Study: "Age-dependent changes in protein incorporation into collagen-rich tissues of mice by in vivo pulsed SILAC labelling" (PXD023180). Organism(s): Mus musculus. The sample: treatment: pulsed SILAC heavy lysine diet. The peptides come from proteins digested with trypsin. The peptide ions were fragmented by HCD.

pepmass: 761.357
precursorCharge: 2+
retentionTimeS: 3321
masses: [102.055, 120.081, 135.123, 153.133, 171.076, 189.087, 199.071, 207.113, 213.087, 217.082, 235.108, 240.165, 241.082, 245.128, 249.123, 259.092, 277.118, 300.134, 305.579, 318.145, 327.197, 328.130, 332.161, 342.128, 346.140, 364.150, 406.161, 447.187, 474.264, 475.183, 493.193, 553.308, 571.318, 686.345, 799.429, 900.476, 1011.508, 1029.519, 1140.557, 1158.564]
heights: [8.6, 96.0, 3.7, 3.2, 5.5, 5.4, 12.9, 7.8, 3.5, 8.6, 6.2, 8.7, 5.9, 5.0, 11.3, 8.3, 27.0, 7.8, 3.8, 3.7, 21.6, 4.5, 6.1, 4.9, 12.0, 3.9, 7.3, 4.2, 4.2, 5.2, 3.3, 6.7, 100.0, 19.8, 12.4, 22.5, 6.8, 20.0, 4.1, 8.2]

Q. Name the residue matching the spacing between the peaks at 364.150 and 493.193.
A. The gap equals 129.043 and corresponds to glutamate (E), which has a residue mass of 129.043.

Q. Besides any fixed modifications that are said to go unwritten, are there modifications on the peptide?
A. Yes, report a heavy SILAC label on K13.

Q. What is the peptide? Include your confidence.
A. {"ESFEETLDPFSSK(+6)": "99%"}

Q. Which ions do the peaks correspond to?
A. 102.055 (a1) | 120.081 (Imm-F) | 135.123 (y1-H2O) | 153.133 (y1) | 189.087 (a2) | 199.071 (b2-H2O) | 207.113 (int. SF-CO) | 213.087 (int. DP) | 217.082 (b2) | 235.108 (int. SF) | 240.165 (y2) | 241.082 (int. EE-H2O) | 245.128 (int. PF) | 249.123 (int. FE-CO) | 259.092 (int. EE) | 277.118 (int. FE) | 327.197 (y3) | 332.161 (int. PFS) | 346.140 (b3-H2O) | 364.150 (b3) | 406.161 (int. FEE) | 447.187 (int. DPFS) | 474.264 (y4) | 475.183 (b4-H2O) | 493.193 (b4) | 553.308 (y5-H2O) | 571.318 (y5) | 686.345 (y6) | 799.429 (y7) | 900.476 (y8) | 1011.508 (y9-H2O) | 1029.519 (y9) | 1140.557 (y10-H2O) | 1158.564 (y10)

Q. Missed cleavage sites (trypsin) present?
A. No missed sites.

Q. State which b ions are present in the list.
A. b2, b3 and b4.